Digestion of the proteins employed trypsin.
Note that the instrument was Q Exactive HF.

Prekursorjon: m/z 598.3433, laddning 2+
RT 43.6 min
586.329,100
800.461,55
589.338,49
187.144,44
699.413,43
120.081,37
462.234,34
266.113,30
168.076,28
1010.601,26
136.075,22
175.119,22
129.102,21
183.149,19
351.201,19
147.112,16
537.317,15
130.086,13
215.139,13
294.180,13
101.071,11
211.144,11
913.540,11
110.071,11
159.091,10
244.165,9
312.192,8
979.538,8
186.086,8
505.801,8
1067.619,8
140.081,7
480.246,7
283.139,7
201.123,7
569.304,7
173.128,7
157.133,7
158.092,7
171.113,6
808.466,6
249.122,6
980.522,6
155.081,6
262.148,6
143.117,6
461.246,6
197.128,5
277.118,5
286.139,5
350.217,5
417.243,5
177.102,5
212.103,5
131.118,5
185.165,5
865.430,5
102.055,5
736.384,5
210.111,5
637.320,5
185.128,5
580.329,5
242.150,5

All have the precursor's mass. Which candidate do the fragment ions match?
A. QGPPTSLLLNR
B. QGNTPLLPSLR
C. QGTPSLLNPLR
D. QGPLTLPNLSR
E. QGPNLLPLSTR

Candidate D. Number of matched b and y ions: 7 for A, 5 for B, 5 for C, 11 for D and 7 for E.

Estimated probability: 0.99
Annotated peaks: a1 (101.071), internal GP (155.081), a2 (158.092), b2-H2O (168.076), internal LS-CO (173.128), y1 (175.119), internal PL-CO (183.149), b2 (186.086), internal LT-CO (187.144), internal LT-H2O (197.128), internal LS (201.123), internal PL (211.144), internal PN (212.103), internal LT (215.139), y2 (262.148), b3-NH3 (266.113), b3 (283.139), internal PLT-H2O (294.180), internal PLT (312.192), b5-NH3 (480.246), y9++ (505.801), y5-NH3 (569.304), y5 (586.329), p-H2O++ (589.338), y6 (699.413), y7 (800.461), y8 (913.540), y9 (1010.601), y10 (1067.619)